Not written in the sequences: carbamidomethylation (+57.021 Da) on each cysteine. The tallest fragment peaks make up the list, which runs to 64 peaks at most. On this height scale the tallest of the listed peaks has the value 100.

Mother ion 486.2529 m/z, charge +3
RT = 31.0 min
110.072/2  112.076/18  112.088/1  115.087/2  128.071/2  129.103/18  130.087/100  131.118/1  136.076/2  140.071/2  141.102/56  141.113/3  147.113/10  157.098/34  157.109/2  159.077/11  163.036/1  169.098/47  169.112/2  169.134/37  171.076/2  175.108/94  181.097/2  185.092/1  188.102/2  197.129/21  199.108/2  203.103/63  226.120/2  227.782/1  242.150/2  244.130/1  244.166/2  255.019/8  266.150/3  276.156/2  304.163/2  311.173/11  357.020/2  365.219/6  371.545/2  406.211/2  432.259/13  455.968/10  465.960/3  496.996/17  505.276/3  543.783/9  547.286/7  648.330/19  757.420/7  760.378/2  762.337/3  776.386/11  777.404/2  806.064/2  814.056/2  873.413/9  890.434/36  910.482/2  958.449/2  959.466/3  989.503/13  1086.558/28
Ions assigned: y1 +K 147.113, y2 +E 276.156, y3 +R 432.259, y4 +D 547.286, y5 +T 648.330, y6 +Q 776.386, y7 +N 890.434, y8 +V 989.503, y9 +P 1086.558, y9^2 543.783, b2 +TT 203.103, y1-18 129.103, y1-17 130.087, y7-17 873.413, b2-18 185.092, a2 175.108, int(PA-28) 141.102, int(PA) 169.098, int(PV-28) 169.134, int(TP-18) 181.097, int(PV) 197.129, int(TP) 199.108, int(PAP) 266.150, int(PVN) 311.173, int(PAPV) 365.219, Imm-R-17 112.088
Best match: TTPAPVNQTDREK
Reliability: near certain
PTMs: none
Formula: C60H101N19O23
Theoretical neutral mass: 1455.7318 Da
Intensity explained: 79%
Bonds covered: 10 of 12
Protein: Neuron navigator 1 (NAV1, Q8NEY1)
Position in protein: 726-738
Species: Homo sapiens

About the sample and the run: The sample material stems from Homo sapiens. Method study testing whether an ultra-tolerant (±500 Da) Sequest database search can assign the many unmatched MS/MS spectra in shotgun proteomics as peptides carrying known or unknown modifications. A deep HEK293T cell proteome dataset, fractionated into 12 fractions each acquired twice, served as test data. Proteolytic enzyme: trypsin. Fragmentation mode: HCD.